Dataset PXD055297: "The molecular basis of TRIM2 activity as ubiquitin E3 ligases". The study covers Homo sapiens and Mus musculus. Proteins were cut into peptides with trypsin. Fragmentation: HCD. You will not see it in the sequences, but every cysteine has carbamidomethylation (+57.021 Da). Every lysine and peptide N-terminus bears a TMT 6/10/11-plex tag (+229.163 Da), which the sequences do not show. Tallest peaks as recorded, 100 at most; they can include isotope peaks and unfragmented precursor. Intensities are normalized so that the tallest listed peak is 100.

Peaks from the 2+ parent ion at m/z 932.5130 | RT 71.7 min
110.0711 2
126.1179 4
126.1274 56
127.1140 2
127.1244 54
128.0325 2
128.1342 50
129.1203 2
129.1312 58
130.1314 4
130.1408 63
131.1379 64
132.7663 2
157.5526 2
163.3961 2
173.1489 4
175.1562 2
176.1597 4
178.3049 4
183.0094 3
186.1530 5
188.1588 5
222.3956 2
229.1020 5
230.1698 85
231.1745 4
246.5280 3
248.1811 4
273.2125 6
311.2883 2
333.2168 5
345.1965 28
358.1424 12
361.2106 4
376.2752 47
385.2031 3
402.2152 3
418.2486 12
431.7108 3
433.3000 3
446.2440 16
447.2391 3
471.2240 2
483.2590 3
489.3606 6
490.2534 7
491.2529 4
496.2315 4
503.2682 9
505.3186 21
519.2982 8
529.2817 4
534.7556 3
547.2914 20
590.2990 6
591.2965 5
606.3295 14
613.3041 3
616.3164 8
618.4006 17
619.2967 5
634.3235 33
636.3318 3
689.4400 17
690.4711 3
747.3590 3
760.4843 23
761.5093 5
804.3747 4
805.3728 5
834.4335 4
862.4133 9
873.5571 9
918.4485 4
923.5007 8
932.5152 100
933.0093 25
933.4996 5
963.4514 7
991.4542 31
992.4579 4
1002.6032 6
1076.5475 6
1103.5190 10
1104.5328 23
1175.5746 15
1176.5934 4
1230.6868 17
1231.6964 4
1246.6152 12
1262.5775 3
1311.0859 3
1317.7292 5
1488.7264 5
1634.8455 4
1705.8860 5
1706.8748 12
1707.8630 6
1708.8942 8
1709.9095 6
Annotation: 376.2752 y1, 505.3186 y2, 618.4006 y3, 689.4400 y4, 760.4843 y5, 873.5571 y6, 1002.6032 y7, 1230.6868 y9, 1317.7292 y10, 345.1965 b1, 446.2440 b2, 547.2914 b3, 634.3235 b4, 862.4133 b6, 991.4542 b7, 1104.5328 b8, 1175.5746 b9, 1246.6152 b10, 1488.7264 b12, 529.2817 b3-H2O, 616.3164 b4-H2O, 418.2486 a2, 519.2982 a3, 606.3295 a4, 1076.5475 a8, 923.5007 precursor-H2O(2+), 932.5152 precursor(2+), 229.1020 internal-PM, 358.1424 internal-PME, 471.2240 internal-PMEL, 613.3041 internal-PMELAA, 230.1698 whole tag, 126.1179 tag reporter, 126.1274 tag reporter, 127.1244 tag reporter, 128.1342 tag reporter, 129.1312 tag reporter, 130.1314 tag reporter, 130.1408 tag reporter, 131.1379 tag reporter, 231.1745 whole tag isotope, 933.0093 precursor(2+) isotope, 992.4579 b7 isotope, 1231.6964 y9 isotope
Top hit: DTTSPMELAALEK
Est. probability: 0.99
Other possibilities: none found
Chemical formula: C75[13C]8H140N16[15N]2O27S; Explained intensity: 81%; Backbone bonds with an ion: 11 of 12; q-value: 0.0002; Observed mass: 1863.011 Da; Stretches of unproven order: P5-M6